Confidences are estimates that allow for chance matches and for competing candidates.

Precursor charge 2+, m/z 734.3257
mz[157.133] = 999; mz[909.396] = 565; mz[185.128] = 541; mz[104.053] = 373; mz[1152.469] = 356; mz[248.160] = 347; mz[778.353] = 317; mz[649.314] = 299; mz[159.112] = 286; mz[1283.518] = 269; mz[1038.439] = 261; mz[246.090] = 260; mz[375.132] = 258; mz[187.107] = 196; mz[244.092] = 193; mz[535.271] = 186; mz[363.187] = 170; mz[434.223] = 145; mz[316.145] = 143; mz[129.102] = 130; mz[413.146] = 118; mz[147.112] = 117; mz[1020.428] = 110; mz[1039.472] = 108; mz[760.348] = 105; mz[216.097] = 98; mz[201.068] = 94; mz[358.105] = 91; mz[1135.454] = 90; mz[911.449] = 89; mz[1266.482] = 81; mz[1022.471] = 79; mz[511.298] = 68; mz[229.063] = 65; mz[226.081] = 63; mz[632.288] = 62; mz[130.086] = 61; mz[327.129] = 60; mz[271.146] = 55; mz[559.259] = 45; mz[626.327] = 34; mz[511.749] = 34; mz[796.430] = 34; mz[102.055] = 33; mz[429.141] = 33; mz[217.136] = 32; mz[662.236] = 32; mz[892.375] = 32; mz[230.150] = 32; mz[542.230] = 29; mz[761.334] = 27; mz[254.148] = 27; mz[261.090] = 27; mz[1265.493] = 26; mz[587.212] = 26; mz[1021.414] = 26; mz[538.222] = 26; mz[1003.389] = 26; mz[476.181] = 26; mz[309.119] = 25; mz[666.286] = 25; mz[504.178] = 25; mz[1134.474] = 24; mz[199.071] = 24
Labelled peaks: 147.112 y1 +K; 248.160 y2 +T; 363.187 y3 +D; 434.223 y4 +A; 535.271 y5 +T; 649.314 y6 +N; 778.353 y7 +E; 909.396 y8 +M; 1038.439 y9 +E; 1283.518 y11 +MN; 185.128 b2 +AI; 129.102 y1-H2O; 130.086 y1-NH3; 230.150 y2-H2O; 632.288 y6-NH3; 760.348 y7-H2O; 761.334 y7-NH3; 892.375 y8-NH3; 1020.428 y9-H2O; 1021.414 y9-NH3; 1134.474 y10-H2O; 1135.454 y10-NH3; 542.230 b5-NH3; 157.133 a2; 216.097 internal NT; 226.081 internal NE-H2O; 244.092 internal NE; 246.090 internal MN; 261.090 internal EM; 375.132 internal MNE; 476.181 internal MENT; 504.178 internal NEME; 102.055 Imm-E; 104.053 Imm-M
Ranking:
- AIMNEMENTADTK | 99%
Mods: none
Mass error: -0.9 ppm
Matched intensity: 73%
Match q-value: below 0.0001
Organism: Mytilus edulis
Observed mass: 1466.637 Da
Residues whose order the peaks leave open: A1-I2, M3-N4

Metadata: The sample was taken from Mytilus edulis. The protein sample was treated with trypsin for digestion. Source instrument: Q Exactive.